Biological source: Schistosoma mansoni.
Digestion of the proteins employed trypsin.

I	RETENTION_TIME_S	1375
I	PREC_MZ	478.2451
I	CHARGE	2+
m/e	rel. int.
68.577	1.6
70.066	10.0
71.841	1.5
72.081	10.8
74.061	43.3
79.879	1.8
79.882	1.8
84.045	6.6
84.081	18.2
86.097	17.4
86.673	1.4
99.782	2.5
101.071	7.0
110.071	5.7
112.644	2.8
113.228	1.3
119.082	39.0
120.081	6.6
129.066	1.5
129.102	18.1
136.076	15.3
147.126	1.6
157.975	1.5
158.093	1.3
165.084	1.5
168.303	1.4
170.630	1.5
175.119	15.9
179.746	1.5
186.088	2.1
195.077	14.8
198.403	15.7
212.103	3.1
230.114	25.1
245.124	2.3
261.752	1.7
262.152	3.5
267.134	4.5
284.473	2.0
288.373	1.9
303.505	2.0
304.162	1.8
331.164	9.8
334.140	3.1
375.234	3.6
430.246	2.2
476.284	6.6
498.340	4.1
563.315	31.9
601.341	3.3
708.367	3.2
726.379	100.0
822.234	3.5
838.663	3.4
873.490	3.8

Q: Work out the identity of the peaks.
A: {"y1": 175.119, "y2": 262.152, "y3": 375.234, "y4": 476.284, "y5": 563.315, "y6": 726.379, "b2": 230.114, "y1-NH3": 158.093, "y2-NH3": 245.124, "y6-H2O": 708.367, "b2-H2O": 212.103, "a1": 74.061, "Imm-Q-NH3": 84.045, "Imm-L/I": 86.097, "Imm-Q": 101.071, "Imm-Y": 136.076}

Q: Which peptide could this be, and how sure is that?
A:
1) TQYSTISR | 99%

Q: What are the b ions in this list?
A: b2.

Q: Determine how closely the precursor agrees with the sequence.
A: The mass error is -1.5 ppm, as the calculated m/z is 478.2458.

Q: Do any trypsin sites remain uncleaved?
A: No.